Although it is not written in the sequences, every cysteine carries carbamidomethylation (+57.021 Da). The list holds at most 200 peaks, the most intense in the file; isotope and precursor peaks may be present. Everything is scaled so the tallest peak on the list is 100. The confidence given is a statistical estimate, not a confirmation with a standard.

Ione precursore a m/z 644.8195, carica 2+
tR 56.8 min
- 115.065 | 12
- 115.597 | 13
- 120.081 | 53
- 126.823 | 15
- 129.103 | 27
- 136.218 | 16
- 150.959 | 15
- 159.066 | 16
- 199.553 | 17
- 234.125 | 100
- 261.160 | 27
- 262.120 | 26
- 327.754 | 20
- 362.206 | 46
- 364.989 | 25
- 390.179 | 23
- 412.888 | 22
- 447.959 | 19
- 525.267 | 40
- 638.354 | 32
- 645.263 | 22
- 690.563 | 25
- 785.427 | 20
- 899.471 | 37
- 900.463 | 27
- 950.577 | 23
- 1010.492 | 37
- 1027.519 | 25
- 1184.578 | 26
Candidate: NFQNFLYTNK [very strong]
Mods: none; Calculated mass: 1287.6248 Da; Matched intensity: 61%; Protein: Nucleoporin NUP313 (PBANKA_1310200, A0A509ARI8); Residues: 1900-1909; Residues whose order the peaks leave open: N1-F2, N9-K10
Fragment ions: 234.125 a2, 120.081 imm F, 362.206 y3, 525.267 y4, 1010.492 b8-H2O, 899.471 y7, 638.354 y5, 261.160 y2, 129.103 y1-H2O, 262.120 b2, 1027.519 y8, 390.179 b3, 785.427 y6

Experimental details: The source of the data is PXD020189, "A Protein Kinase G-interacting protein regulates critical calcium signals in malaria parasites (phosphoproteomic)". The sample derives from Plasmodium berghei ANKA. Experimental condition: strain: ANKA. Protein cleavage by trypsin. Run on Orbitrap Fusion Lumos.